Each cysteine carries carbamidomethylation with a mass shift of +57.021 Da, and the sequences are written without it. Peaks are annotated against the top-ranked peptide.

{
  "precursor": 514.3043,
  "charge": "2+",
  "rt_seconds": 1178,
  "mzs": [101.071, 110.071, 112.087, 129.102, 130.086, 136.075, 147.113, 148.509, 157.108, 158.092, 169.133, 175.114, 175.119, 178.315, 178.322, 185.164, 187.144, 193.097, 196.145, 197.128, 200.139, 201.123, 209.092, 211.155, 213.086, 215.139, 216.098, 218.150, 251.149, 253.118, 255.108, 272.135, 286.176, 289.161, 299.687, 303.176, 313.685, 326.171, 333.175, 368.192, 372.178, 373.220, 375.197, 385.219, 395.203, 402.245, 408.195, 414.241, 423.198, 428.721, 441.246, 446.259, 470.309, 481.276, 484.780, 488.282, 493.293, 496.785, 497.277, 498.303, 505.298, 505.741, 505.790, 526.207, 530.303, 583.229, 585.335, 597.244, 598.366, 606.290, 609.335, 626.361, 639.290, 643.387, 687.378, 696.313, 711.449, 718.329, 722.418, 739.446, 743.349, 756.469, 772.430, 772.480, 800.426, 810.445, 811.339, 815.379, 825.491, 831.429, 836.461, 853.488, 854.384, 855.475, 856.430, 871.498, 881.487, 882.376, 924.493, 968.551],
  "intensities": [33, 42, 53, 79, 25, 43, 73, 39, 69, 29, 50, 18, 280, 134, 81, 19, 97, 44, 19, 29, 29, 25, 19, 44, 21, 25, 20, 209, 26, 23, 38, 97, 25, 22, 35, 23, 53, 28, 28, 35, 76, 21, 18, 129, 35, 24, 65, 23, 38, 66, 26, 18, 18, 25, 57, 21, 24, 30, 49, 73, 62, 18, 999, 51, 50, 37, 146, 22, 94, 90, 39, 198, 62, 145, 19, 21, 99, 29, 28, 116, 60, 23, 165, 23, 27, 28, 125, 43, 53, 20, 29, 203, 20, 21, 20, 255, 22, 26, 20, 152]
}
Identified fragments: y1 at 175.119; y2 at 289.161; y3 at 402.245; y4 at 530.303; y5 at 643.387; y6 at 772.430; y7 at 871.498; b3 at 385.219; b4 at 498.303; b5 at 626.361; b5²⁺ at 313.685; b6 at 739.446; b7 at 853.488; y1-H2O at 157.108; y1-NH3 at 158.092; y2-NH3 at 272.135; b3-NH3 at 368.192; b4-NH3 at 481.276; b5-NH3 at 609.335; b6-NH3 at 722.418; b7-NH3 at 836.461; a4 at 470.309; a6 at 711.449; a7 at 825.491; precursor-H2O²⁺ at 505.298; precursor-NH3²⁺ at 505.790; imm. Q at 101.071; imm. R-NH3 at 112.087
Best hit: RVEIQINR (85%) / RVELQINR (10%)
Modified residues: none; Molecular formula: C43H78N16O13
Looks chimeric with: TLTDADNPDPKPTR/3 at m/z 514.26, with b2 at 215.139; y3 at 373.220; y5 at 598.366; y7 at 810.445; y8 at 924.493

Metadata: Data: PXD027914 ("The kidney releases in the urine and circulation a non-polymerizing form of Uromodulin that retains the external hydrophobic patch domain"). Conditions of this sample: organism: Homo sapiens; method: Orbitrap Fusion Lumos, trypsin digest, EThcD. Protein cleavage by trypsin. Spectra were acquired by HCD fragmentation.